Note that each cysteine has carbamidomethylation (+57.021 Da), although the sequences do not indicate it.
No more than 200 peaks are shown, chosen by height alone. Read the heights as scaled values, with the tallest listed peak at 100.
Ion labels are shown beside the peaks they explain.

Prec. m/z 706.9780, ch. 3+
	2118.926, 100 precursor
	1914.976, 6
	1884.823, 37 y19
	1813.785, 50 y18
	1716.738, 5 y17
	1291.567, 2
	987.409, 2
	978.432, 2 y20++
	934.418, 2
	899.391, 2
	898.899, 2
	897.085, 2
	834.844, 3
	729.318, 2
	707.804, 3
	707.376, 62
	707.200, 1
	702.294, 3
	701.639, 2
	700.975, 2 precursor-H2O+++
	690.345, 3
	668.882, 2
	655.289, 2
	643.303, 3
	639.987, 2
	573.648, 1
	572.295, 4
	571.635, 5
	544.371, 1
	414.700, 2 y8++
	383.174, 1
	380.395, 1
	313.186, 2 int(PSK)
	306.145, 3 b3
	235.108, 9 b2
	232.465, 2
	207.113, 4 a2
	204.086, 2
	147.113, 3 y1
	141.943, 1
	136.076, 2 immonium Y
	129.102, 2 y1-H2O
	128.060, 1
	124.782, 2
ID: YAAPSKEEEGGGDGHSEAAEK (90%)
Calculated monoisotopic mass: 2117.9138 Da
Source protein: TELO2-interacting protein 2 (TTI2, Q6NXR4)
Position in protein: 92-112
Species: Homo sapiens
Observed mass: 2117.912 Da

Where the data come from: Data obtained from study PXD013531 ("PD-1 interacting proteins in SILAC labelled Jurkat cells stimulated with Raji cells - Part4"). The sample material stems from Homo sapiens. The study identifies proteins that interact with PD-1 in Jurkat T cells expressing Twin-Strep-tagged PD-1 after contact with SILAC heavy-labelled Raji B cells, expressing or lacking PD-L1, that present the superantigen SEE. Cells were analysed before stimulation and after 2 min of stimulation, in three independent replicates. The peptides come from proteins digested with trypsin. Mass spectrometer used: Orbitrap Fusion Lumos. Peaks come from MaxQuant's processed lists, in which most multiply charged fragments are given as 1+.